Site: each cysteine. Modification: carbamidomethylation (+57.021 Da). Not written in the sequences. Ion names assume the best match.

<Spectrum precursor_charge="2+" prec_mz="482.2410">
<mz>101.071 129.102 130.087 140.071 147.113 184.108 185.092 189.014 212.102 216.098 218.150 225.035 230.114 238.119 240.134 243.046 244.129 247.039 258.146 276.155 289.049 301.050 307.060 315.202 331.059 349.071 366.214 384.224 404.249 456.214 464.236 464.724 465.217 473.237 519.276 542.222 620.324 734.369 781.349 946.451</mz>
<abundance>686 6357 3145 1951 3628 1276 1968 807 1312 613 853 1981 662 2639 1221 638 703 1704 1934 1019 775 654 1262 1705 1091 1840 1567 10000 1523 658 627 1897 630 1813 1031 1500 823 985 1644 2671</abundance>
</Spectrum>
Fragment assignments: 101.071: a1, 129.102: y1-H2O, 130.087: y1-NH3, 147.113: y1, 212.102: b2-H2O, 230.114: b2, 258.146: y2-H2O, 276.155: y2, 404.249: y3, 473.237: precursor-H2O 2+, 519.276: y4, 542.222: b5-H2O, 620.324: y5, 734.369: y6
Likeliest peptide: QTNTDKEK
P(correct): 99%
Mods: none; Molecular formula: C38H66N12O17; Error: +0.6 ppm; Matched intensity: 38%; Bonds covered: 6 of 7; Species: Homo sapiens; Measured neutral mass: 962.467 Da; Residues the ladder does not order: Q1-T2

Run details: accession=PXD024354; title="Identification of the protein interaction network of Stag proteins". Sample source (organism): Homo sapiens. The study maps chromatin-bound STAG1 (SA1) interaction partners in HCT116 cells with and without acute auxin-induced RAD21 (cohesin) degradation. SA1 immunoprecipitations from untreated, auxin-treated, control siRNA and SA1 siRNA cells, plus IgG mock pulldowns, were compared by label-free quantification in three biological replicates. Recorded for this sample: strain: HCT116 RAD21-mAID-mClover OsTIR1; material: chromatin-bound protein immunoprecipitate. For digestion, trypsin was used. Recorded on Q Exactive. The peak lists were processed by MaxQuant, which moves fragments of known charge to their 1+ m/z.